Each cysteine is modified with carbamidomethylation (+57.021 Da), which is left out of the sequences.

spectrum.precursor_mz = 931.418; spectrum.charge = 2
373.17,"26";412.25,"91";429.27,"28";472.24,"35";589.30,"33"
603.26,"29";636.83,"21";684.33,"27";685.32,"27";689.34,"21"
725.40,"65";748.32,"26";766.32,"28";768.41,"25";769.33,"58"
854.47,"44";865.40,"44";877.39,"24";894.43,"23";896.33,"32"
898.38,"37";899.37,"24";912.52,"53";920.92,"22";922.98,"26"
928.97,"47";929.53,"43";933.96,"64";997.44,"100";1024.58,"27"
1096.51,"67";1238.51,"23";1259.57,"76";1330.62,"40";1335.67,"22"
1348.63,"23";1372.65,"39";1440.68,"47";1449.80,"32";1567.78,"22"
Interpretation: SAEN[Deamidated]SLYVVEGM[Oxidation]QFDR [0.80]
Ion assignments:
373.17,"26" <?>;412.25,"91" <?>;429.27,"28" <?>;472.24,"35" <?>;589.30,"33" <?>
603.26,"29" <b6>;636.83,"21" <?>;684.33,"27" <?>;685.32,"27" <?>;689.34,"21" <?>
725.40,"65" <?>;748.32,"26" <b7-H2O>;766.32,"28" <b7>;768.41,"25" <?>;769.33,"58" <y6>
854.47,"44" <?>;865.40,"44" <b8>;877.39,"24" <?>;894.43,"23" <?>;896.33,"32" <?>
898.38,"37" <?>;899.37,"24" <?>;912.52,"53" <?>;920.92,"22" <?>;922.98,"26" <?>
928.97,"47" <?>;929.53,"43" <?>;933.96,"64" <?>;997.44,"100" <y8>;1024.58,"27" <?>
1096.51,"67" <y9>;1238.51,"23" <?>;1259.57,"76" <y10>;1330.62,"40" <?>;1335.67,"22" <?>
1348.63,"23" <?>;1372.65,"39" <y11>;1440.68,"47" <?>;1449.80,"32" <?>;1567.78,"22" <?>

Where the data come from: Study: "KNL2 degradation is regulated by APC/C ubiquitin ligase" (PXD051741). Sample organism: Arabidopsis thaliana. Sample details: extract: IgG bead affinity purification, in-gel tryptic digest. Digestion: trypsin. The peptides were measured on maXis.